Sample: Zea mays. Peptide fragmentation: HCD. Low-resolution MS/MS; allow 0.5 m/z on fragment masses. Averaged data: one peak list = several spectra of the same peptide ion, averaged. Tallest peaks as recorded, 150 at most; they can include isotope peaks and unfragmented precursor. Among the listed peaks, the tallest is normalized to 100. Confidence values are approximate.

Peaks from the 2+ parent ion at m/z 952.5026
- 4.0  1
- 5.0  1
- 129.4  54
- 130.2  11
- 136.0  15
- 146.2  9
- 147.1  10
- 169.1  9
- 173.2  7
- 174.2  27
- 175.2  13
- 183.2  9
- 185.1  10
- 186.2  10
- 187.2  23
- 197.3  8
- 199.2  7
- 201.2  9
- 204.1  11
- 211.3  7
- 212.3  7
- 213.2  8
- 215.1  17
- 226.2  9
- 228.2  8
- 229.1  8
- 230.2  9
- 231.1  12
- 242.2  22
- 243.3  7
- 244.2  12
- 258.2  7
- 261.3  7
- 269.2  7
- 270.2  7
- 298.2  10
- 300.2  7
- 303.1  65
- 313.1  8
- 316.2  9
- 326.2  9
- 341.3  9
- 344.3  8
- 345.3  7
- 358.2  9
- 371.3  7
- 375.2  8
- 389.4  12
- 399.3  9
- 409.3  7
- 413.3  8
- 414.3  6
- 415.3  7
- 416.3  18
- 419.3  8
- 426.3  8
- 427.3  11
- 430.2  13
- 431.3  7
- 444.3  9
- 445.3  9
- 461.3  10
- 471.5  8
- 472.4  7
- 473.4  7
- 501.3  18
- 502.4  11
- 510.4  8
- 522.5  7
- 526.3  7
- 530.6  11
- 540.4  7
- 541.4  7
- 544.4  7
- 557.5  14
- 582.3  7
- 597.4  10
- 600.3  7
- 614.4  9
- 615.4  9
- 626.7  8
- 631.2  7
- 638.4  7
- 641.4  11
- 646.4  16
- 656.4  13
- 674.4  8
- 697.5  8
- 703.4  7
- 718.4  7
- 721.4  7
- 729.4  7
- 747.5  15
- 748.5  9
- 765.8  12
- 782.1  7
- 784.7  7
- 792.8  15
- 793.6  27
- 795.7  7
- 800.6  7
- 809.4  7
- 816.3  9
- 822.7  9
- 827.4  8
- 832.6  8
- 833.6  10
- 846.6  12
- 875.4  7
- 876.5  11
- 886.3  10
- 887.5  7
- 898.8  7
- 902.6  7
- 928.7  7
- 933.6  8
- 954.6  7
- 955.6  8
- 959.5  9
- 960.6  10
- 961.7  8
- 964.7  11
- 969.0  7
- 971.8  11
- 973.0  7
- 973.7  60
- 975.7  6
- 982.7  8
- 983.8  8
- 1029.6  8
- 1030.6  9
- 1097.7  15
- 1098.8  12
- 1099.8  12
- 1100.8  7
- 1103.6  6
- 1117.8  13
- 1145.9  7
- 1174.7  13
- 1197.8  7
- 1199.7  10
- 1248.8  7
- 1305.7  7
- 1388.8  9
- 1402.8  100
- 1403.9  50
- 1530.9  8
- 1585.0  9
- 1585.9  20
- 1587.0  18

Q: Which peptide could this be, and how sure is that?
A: {"MELKPGMSALVTGGASGIGK": "99%"}

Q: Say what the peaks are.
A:
130.2,y1-17
147.1,y1
186.2,y2-18
187.2,y2-17
204.1,y2
261.3,b2
300.2,y3-17
444.3,y5-17
461.3,y5
582.3,b5-17
638.4,b6-18
646.4,y8
656.4,b6
729.4,y9-18
747.5,y9
748.5,y9 13C
822.7,y18^2
846.6,y10
1030.6,y12
1117.8,y13
1248.8,y14
1305.7,y15
1402.8,y16
1403.9,y16 13C

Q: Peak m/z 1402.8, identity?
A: m/z 1402.8: y16, the last 16 residues (PGMSALVTGGASGIGK), charge 1+.